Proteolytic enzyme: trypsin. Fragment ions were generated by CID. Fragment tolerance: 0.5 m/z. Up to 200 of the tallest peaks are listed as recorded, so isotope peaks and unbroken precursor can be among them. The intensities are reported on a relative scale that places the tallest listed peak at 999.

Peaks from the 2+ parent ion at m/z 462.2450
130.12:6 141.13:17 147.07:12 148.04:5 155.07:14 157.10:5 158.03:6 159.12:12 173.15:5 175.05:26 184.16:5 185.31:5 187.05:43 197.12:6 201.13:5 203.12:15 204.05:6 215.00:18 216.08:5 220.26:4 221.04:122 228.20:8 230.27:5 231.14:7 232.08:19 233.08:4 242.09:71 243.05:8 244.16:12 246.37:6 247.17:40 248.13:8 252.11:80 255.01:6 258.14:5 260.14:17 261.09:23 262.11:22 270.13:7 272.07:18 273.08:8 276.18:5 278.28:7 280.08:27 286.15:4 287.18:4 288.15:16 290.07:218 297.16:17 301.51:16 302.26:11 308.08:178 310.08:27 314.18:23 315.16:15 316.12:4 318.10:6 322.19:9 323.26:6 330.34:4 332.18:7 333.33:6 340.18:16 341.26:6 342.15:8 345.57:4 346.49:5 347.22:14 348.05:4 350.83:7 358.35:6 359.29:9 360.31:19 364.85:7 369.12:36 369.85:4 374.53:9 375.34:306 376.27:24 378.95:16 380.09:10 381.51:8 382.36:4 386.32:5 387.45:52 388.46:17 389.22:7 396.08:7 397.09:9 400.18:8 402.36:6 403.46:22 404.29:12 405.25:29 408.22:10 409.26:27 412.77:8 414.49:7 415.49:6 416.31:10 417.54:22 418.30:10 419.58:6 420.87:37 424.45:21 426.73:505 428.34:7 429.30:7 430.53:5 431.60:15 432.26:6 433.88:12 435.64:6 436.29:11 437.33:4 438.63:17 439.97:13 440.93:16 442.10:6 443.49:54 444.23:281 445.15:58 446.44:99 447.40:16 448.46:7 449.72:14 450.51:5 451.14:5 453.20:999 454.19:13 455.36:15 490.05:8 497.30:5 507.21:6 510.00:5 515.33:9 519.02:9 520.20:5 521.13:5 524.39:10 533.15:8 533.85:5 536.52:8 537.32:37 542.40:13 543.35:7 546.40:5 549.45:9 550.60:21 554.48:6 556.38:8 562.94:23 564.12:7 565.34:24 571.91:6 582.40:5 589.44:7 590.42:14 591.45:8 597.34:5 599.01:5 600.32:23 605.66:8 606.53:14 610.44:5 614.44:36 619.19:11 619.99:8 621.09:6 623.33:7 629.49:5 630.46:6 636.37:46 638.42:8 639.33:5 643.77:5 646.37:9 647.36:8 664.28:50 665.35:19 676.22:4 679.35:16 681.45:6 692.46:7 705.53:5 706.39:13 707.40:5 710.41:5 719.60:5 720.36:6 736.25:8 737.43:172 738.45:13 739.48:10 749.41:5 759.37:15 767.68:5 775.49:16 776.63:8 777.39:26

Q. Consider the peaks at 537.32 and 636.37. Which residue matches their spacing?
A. Measured gap 99.05 versus residue mass 99.07: a match to valine (V).

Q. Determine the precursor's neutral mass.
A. In daltons, 922.475, from (m/z − 1.00728) × 2.

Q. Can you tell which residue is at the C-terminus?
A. Lysine, written K.

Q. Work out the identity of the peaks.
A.
409.26 y3
537.32 y4
636.37 y5
737.43 y6
187.05 b2
614.44 b6
777.39 b7
453.20 parent-H2O++
738.45 y6 isotope

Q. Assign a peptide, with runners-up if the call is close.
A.
1. GETVQVYK: firm, 99%